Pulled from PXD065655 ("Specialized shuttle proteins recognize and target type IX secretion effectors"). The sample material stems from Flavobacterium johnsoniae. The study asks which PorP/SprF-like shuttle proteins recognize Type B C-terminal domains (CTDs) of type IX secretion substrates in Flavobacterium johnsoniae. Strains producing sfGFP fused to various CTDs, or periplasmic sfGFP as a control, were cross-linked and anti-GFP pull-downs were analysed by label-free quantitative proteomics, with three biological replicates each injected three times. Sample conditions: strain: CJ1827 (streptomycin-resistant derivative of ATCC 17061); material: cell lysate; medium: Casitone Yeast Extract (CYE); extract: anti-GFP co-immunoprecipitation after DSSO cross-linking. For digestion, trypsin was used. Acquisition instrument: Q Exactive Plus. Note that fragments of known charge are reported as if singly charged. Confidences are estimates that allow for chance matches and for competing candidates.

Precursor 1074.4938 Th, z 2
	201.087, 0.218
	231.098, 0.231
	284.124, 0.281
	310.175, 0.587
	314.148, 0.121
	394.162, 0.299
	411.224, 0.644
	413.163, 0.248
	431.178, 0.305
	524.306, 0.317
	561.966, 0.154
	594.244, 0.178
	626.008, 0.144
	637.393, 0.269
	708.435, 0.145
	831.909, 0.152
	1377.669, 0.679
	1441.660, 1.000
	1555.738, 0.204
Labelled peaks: 310.175 is y2 +YK; 411.224 is y3 +T; 524.306 is y4 +L; 637.393 is y5 +L; 708.435 is y6 +A; 1441.660 is y12; 201.087 is b2 +AE; 431.178 is b4 +TE; 594.244 is b5 +Y; 1377.669 is y12-CH4SO; 284.124 is b3-H2O; 413.163 is b4-H2O; 231.098 is int ET; 314.148 is int QNA; 394.162 is int TEY
Putative peptide: AETEYLNDDM[Oxidation]QNALLTYK
Probability: 99%
Modifications: oxidation on M10 | Molecular formula: C92H142N22O35S | Monoisotopic mass: 2146.9729 Da | Matched intensity: 89% | Bonds covered: 9 of 17 | Precursor neutral mass: 2146.973 Da | Residues the ladder does not order: A1-E2, T3-E4, N7-N12, Y17-K18